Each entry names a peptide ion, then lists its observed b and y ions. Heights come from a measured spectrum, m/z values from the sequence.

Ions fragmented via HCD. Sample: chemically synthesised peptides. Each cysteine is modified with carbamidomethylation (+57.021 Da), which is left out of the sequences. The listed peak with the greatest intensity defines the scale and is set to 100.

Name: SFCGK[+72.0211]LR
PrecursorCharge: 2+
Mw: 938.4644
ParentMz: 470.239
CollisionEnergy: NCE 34
#|peak_mz|RelativeIntensity|annotation
1|175.119|96|y1
2|235.108|12|b2
3|288.203|27|y2
4|488.319|9|y3
5|545.341|100|y4

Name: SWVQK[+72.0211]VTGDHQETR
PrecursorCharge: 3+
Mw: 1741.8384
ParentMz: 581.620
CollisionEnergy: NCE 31
#|peak_mz|RelativeIntensity|annotation
1|175.119|100|y1
2|267.138|3|y4++
3|274.119|26|b2
4|276.167|9|y2
5|335.667|3|y5++
6|421.691|2|y7++
7|472.215|2|y8++
8|501.246|2|b4
9|521.749|2|y9++
10|533.268|6|y4
11|537.267|1|b9++
12|621.807|12|y10++
13|670.327|6|y5
14|685.837|10|y11++
15|734.347|2|b12++
16|735.371|12|y12++
17|800.430|12|b6
18|842.375|7|y7
19|943.423|11|y8
20|1042.491|14|y9
21|1469.734|1|y12

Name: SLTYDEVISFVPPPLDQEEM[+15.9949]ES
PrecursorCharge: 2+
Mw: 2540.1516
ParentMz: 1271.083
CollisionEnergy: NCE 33
#|peak_mz|RelativeIntensity|annotation
1|201.123|26|b2
2|235.092|9|y2
3|302.171|35|b3
4|580.261|53|b5
5|709.304|63|b6
6|808.372|100|b7
7|921.456|28|b8
8|1008.488|15|b9
9|1155.557|22|b10

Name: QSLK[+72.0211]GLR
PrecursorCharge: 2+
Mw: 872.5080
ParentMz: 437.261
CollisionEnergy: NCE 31
#|peak_mz|RelativeIntensity|annotation
1|175.119|29|y1
2|216.098|7|b2
3|273.174|15|y4++
4|288.203|8|y2
5|329.182|9|b3
6|329.716|14|y5++
7|345.224|100|y3
8|373.232|3|y6++
9|545.341|47|y4
10|586.320|1|b5
11|658.425|29|y5
12|699.404|1|b6
13|745.457|18|y6

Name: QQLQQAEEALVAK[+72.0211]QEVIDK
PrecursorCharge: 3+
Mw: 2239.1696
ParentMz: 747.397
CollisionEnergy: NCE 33
#|peak_mz|RelativeIntensity|annotation
1|147.113|23|y1
2|257.124|15|b2
3|262.140|46|y2
4|370.208|15|b3
5|375.224|39|y3
6|466.258|8|y7++
7|474.292|25|y4
8|498.267|13|b4
9|501.777|5|y8++
10|603.335|23|y5
11|626.326|17|b5
12|697.363|24|b6
13|731.393|29|y6
14|826.405|21|b7
15|931.509|40|y7
16|955.448|18|b8
17|1002.547|100|y8
18|1026.485|46|b9
19|1101.615|46|y9
20|1139.569|15|b10
21|1214.699|18|y10
22|1238.638|6|b11
23|1285.736|6|y11
24|1309.675|6|b12

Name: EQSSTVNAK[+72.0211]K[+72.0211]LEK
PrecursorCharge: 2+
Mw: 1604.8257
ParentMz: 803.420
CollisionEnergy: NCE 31
#|peak_mz|RelativeIntensity|annotation
1|147.113|25|y1
2|258.108|42|b2
3|276.155|15|y2
4|345.140|16|b3
5|389.239|28|y3
6|430.758|1|y6++
7|432.173|1|b4
8|487.779|2|y7++
9|509.246|2|b9++
10|533.220|9|b5
11|537.314|2|y8++
12|587.838|1|y9++
13|589.356|40|y4
14|631.354|2|y10++
15|632.289|4|b6
16|738.899|1|y12++
17|789.472|32|y5
18|860.509|43|y6
19|974.552|100|y7
20|1073.620|28|y8
21|1174.668|24|y9
22|1217.601|1|b10
23|1261.700|27|y10
24|1348.732|39|y11

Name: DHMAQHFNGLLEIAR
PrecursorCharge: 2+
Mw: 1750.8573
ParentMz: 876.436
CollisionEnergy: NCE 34
#|peak_mz|RelativeIntensity|annotation
1|175.119|56|y1
2|246.156|6|y2
3|253.093|100|b2
4|359.240|21|y3
5|384.134|56|b3
6|455.171|32|b4
7|488.283|6|y4
8|583.229|16|b5
9|601.367|6|y5
10|720.288|10|b6
11|750.393|11|y13++
12|771.472|11|y7
13|818.922|7|y14++
14|885.515|32|y8
15|1032.584|53|y9
16|1169.643|62|y10
17|1297.701|29|y11
18|1368.738|45|y12
19|1499.779|12|y13

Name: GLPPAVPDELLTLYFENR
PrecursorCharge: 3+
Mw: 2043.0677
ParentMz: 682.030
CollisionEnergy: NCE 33
#|peak_mz|RelativeIntensity|annotation
1|171.113|6|b2
2|175.119|17|y1
3|268.166|8|b3
4|283.140|6|y4++
5|289.162|21|y2
6|364.672|2|y5++
7|365.218|32|b4
8|418.204|14|y3
9|421.214|3|y6++
10|436.255|2|b5
11|535.324|7|b6
12|565.273|51|y4
13|728.336|100|y5
14|841.420|34|y6
15|876.446|7|b9
16|937.488|4|y16++
17|942.468|58|y7
18|989.530|8|b10
19|1055.552|15|y8
20|1168.636|2|y9
21|1297.679|2|y10
22|1412.706|2|y11
23|1509.758|12|y12

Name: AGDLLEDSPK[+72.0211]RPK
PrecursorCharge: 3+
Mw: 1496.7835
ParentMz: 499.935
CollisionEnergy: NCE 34
#|peak_mz|RelativeIntensity|annotation
1|129.066|40|b2
2|147.113|23|y1
3|244.093|79|b3
4|244.166|63|y2
5|349.221|47|y5++
6|357.177|14|b4
7|392.737|44|y6++
8|400.267|20|y3
9|450.251|19|y7++
10|514.772|43|y8++
11|571.314|80|y9++
12|600.383|9|y4
13|627.856|30|y10++
14|685.370|22|y11++
15|697.436|92|y5
16|713.880|44|y12++
17|784.468|92|y6
18|899.495|100|y7
19|1028.537|94|y8
20|1141.621|22|y9

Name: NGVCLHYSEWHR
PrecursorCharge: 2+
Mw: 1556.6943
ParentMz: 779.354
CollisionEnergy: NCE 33
#|peak_mz|RelativeIntensity|annotation
1|136.074|32|Imm-Y
2|175.119|86|y1
3|312.178|18|y2
4|498.257|16|y3
5|507.731|35|y7++
6|564.273|6|y8++
7|627.300|11|y4
8|644.288|25|y9++
9|692.299|5|b11++
10|693.822|6|y10++
11|714.332|53|y5
12|722.333|22|y11++
13|877.395|95|y6
14|1014.454|100|y7
15|1127.538|27|y8
16|1287.569|13|y9

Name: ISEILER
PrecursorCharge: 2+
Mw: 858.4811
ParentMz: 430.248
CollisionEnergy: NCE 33
#|peak_mz|RelativeIntensity|annotation
1|175.119|36|y1
2|201.123|17|b2
3|304.162|9|y2
4|330.166|16|b3
5|330.190|1|y5++
6|417.246|16|y3
7|443.250|4|b4
8|530.330|30|y4
9|556.334|1|b5
10|659.372|38|y5
11|746.404|100|y6

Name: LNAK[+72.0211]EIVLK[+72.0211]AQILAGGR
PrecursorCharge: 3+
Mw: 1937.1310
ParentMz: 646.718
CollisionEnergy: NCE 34
#|peak_mz|RelativeIntensity|annotation
1|175.119|14|y1
2|228.134|9|b2
3|232.140|4|y2
4|289.162|35|y3
5|299.171|8|b3
6|360.199|53|y4
7|420.745|1|b7++
8|473.283|95|y5
9|493.293|1|y9++
10|499.287|9|b4
11|577.345|8|b9++
12|586.367|66|y6
13|612.864|2|b10++
14|628.330|31|b5
15|714.426|68|y7
16|741.414|26|b6
17|785.463|100|y8
18|840.483|37|b7
19|953.567|28|b8
20|985.579|34|y9
21|1098.663|18|y10
22|1153.683|5|b9
23|1197.731|4|y11
24|1224.720|2|b10